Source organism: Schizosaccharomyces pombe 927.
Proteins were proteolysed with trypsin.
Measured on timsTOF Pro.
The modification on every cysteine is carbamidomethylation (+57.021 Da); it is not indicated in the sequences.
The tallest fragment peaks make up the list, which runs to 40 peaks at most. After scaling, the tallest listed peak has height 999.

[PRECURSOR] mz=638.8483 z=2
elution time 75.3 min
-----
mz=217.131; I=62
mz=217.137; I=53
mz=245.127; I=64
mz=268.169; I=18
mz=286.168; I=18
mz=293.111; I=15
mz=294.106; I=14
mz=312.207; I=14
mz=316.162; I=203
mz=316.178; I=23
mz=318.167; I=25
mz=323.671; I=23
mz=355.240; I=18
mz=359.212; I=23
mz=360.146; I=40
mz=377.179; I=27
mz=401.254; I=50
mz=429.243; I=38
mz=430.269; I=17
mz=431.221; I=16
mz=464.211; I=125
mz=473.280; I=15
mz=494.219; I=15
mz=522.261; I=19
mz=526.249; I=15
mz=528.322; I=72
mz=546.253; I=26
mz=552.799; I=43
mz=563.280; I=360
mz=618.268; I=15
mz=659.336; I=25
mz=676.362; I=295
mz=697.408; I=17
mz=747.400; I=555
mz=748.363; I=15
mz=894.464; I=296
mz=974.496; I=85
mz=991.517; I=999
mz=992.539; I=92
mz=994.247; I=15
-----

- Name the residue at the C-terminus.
  That is arginine (R).

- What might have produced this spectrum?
  ATIPFAIVSSDR 99%

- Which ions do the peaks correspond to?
  245.127: internal PF, 268.169: b3-H2O, 360.146: y3-NH3, 377.179: y3, 464.211: y4, 528.322: internal PFAIV, 546.253: y5-NH3, 552.799: y10(2+), 563.280: y5, 659.336: y6-NH3, 676.362: y6, 747.400: y7, 894.464: y8, 974.496: y9-NH3, 991.517: y9

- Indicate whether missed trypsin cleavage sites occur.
  None present.